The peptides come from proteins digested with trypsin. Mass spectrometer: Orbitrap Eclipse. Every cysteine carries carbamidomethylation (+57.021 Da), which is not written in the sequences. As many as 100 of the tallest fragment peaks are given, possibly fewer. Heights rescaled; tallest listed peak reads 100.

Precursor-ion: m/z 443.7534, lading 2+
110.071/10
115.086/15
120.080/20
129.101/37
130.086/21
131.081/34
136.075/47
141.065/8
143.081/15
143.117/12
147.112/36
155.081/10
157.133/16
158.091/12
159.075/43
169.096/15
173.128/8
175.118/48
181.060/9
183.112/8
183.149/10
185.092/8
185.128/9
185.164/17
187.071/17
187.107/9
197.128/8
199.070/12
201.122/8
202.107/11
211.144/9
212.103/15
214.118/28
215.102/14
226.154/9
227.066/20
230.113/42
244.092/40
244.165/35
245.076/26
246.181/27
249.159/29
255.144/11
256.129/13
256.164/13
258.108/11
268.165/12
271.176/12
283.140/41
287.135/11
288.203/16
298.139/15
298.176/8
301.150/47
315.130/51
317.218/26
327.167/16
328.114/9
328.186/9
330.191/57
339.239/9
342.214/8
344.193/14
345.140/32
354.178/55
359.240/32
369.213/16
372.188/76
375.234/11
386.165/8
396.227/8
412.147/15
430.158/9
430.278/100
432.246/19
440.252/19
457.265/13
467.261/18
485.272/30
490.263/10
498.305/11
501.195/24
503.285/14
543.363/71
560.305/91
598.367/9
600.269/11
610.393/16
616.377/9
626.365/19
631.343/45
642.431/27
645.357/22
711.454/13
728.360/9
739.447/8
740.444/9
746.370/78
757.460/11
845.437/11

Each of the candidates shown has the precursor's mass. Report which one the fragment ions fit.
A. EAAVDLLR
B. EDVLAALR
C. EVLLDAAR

B: EDVLAALR.

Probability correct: 0.99
Interpreted peaks:
y1-NH3: 158.091
y1: 175.118
b2-H2O: 227.066
b2: 245.076
y2-NH3: 271.176
y2: 288.203
y3-NH3: 342.214
y3: 359.240
y4: 430.278
y5: 543.363
y6: 642.431
y7-H2O: 739.447
y7: 757.460
Probable second peptide in the scan: SAAAALVDAGADAVK, 3+, precursor 443.91. Ions: y1 147.112, b2 159.075, b3 230.113, y2 246.181, b4 301.150, y3 317.218, b5 372.188, y4 432.246, b6 485.272, y5 503.285, y6 560.305, y7 631.343, y8 746.370, y9 845.437